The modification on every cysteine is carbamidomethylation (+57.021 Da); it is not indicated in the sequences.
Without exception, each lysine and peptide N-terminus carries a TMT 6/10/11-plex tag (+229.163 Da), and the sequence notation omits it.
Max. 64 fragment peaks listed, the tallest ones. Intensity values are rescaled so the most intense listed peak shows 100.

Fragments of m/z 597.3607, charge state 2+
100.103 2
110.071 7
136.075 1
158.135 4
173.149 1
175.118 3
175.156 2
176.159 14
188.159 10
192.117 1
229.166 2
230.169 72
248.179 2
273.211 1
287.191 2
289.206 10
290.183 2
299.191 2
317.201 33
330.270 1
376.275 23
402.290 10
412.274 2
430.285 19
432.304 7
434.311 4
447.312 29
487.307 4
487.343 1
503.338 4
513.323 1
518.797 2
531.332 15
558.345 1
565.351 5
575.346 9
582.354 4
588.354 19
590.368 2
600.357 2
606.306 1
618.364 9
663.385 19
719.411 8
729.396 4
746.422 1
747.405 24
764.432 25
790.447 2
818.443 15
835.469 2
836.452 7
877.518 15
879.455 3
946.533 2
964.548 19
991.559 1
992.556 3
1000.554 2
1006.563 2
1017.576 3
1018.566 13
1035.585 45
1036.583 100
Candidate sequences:
  SLTSEAK	99%
Modified residues: only the fixed ones
Molecular formula: C46[13C]8H94N10[15N]2O17
Bonds covered: 6 of 6
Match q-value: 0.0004
Species: Nematostella vectensis
Ion assignments: {"230.169": "cleaved tag", "289.206": "a1", "317.201": "b1", "376.275": "y1", "402.290": "a2", "412.274": "b2-H2O", "430.285": "b2", "447.312": "y2", "503.338": "a3", "513.323": "b3-H2O", "531.332": "b3", "558.345": "y3-H2O", "588.354": "prec-H2O++", "590.368": "a4", "600.357": "b4-H2O", "618.364": "b4", "663.385": "y4", "719.411": "a5", "729.396": "b5-H2O", "746.422": "y5-H2O", "747.405": "b5", "764.432": "y5", "790.447": "a6", "818.443": "b6", "877.518": "y6"}

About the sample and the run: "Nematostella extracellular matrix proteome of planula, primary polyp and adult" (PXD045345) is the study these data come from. Derived from Nematostella vectensis. Sample conditions: material: decellularized mesoglea (extracellular matrix). The proteins were cleaved with trypsin. Run on Q Exactive.